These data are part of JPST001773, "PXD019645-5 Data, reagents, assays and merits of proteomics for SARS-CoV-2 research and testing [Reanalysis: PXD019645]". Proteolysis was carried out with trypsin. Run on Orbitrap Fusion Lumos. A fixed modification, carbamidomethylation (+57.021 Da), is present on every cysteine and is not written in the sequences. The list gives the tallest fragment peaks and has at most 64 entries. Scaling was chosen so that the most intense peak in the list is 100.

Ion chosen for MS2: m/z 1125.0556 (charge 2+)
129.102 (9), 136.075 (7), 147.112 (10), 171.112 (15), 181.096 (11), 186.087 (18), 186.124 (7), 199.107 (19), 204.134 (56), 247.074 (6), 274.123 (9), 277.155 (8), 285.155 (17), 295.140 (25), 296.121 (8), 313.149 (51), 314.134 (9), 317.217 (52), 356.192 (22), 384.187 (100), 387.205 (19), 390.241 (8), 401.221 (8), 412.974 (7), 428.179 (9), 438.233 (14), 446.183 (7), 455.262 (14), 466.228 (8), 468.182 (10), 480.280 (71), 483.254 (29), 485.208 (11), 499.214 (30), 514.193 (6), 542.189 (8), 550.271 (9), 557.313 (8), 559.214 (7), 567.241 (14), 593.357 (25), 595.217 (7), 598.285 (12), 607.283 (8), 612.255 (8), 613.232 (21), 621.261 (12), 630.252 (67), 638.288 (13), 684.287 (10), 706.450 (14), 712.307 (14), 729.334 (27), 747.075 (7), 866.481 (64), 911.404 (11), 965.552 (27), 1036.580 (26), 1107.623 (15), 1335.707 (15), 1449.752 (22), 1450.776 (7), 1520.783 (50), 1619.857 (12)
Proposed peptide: MDPTNAVANNNAAVCLLYLGK
Match probability: 0.99
Mods: only the fixed ones; Calculated mass: 2248.0980 Da; Error: -0.6 ppm; Explained intensity: 79%; Bonds covered: 16 of 20; Measured neutral mass: 2248.097 Da
Marked peaks:
147.11  y1
204.13  y2
317.22  y3
480.28  y4
593.36  y5
706.45  y6
866.48  y7
965.55  y8
1036.58  y9
1107.62  y10
1335.71  y12
1449.75  y13
1520.78  y14
1619.86  y15
247.07  b2
559.21  b5
630.25  b6
129.10  y1-H2O
186.12  y2-H2O
542.19  b5-NH3
613.23  b6-NH3
712.31  b7-NH3
171.11  int AV
181.10  int PT-H2O
186.09  int NA
199.11  int PT
274.12  int CL
277.16  int LY
285.16  int NAV
295.14  int PTN-H2O
296.12  int DPT-H2O
313.15  int PTN
314.13  int DPT
356.19  int NAVA
384.19  int PTNA
387.21  int CLL
390.24  int LLY
428.18  int DPTN
483.25  int PTNAV
550.27  int CLLY
136.08  imm Y